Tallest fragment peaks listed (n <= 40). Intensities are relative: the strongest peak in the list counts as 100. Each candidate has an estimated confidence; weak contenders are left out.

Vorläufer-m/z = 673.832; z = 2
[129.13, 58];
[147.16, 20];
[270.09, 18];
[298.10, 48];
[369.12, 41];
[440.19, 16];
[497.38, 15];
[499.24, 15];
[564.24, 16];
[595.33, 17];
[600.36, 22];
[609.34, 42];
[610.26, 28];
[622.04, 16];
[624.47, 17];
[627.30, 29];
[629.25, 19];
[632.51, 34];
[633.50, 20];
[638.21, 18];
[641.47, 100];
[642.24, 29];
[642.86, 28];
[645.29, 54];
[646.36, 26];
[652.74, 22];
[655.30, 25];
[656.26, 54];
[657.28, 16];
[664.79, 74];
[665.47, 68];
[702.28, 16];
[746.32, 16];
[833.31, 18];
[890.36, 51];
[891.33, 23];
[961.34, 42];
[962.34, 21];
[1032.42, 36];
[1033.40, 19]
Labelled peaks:
| m/z | ion |
|---|---|
| 147.16 | y1 +K |
| 645.29 | y7 |
| 746.32 | y8 +T |
| 833.31 | y9 +S |
| 890.36 | y10 +G |
| 961.34 | y11 +A |
| 1032.42 | y12 +A |
| 702.28 | b7 |
| 627.30 | y7-H2O |
| 298.10 | b2-NH3 |
| 369.12 | b3-NH3 |
| 440.19 | b4-NH3 |
| 664.79 | precursor-H2O²⁺ |
| 646.36 | y7 M+1 |
| 891.33 | y10 M+1 |
| 962.34 | y11 M+1 |
| 1033.40 | y12 M+1 |
Sequences that fit:
#1 QE[Carbamidomethyl]AAGSTPSGSVAK (leaning)
#2 [Carbamidomethyl]-QEAAGSTPSGSVAK (doubtful)
Localization is not certain.
From protein: Hydroxysteroid dehydrogenase-like protein 2 (A0A913X6L5)
Organism: Exaiptasia diaphana
Measured neutral mass: 1345.649 Da

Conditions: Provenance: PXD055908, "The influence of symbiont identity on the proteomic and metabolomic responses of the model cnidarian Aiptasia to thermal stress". The biological source of the sample is Exaiptasia diaphana. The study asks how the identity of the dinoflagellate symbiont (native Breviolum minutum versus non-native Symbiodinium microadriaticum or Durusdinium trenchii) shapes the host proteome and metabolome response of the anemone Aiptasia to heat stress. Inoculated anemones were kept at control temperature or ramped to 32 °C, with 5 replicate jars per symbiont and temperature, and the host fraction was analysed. Recorded for this sample: material: host tissue fraction (symbionts removed). The digesting enzyme was trypsin. Run on Orbitrap Fusion Lumos, fragmented with HCD. MS2 resolution: low (0.5 m/z tolerance).